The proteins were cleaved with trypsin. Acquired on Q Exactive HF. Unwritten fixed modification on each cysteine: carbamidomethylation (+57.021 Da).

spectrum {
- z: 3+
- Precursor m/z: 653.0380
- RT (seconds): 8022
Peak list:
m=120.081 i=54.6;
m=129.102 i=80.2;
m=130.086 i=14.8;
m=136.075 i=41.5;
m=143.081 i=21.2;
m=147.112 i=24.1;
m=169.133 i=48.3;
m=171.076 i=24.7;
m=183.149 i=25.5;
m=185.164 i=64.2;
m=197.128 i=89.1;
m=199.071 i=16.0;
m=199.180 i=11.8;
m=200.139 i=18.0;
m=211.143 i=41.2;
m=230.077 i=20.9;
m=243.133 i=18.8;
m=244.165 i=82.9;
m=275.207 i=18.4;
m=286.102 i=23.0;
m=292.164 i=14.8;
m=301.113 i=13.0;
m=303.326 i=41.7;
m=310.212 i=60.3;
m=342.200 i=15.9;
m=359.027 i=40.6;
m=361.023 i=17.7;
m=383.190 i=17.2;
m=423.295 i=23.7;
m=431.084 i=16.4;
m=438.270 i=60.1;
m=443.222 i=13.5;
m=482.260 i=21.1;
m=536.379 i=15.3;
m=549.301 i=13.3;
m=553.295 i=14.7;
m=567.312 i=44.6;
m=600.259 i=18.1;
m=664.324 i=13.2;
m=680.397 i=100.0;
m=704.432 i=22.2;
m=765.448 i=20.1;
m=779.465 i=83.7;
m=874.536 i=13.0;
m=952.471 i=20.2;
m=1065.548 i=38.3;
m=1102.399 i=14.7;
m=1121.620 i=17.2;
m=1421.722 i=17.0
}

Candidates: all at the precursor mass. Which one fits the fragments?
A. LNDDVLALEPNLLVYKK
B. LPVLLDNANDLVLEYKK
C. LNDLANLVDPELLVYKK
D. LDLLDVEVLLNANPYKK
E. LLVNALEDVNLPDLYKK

B, sequence LPVLLDNANDLVLEYKK. Matched b and y ions per candidate: 3 for A, 14 for B, 4 for C, 4 for D and 3 for E.

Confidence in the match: 0.99
Fragment annotation:
* 129.102 = y1-H2O
* 130.086 = y1-NH3
* 136.075 = imm. Y
* 147.112 = y1
* 169.133 = int. PV-CO
* 183.149 = a2
* 197.128 = int. PV
* 211.143 = b2
* 230.077 = int. DN
* 243.133 = int. LE
* 275.207 = y2
* 292.164 = int. YK
* 301.113 = int. DNA
* 310.212 = b3
* 342.200 = int. LLD
* 423.295 = b4
* 438.270 = y3
* 536.379 = b5
* 549.301 = y4-H2O
* 567.312 = y4
* 680.397 = y5
* 765.448 = b7
* 779.465 = y6
* 874.536 = y7-H2O
* 1065.548 = b10
* 1121.620 = y9
* 1421.722 = y12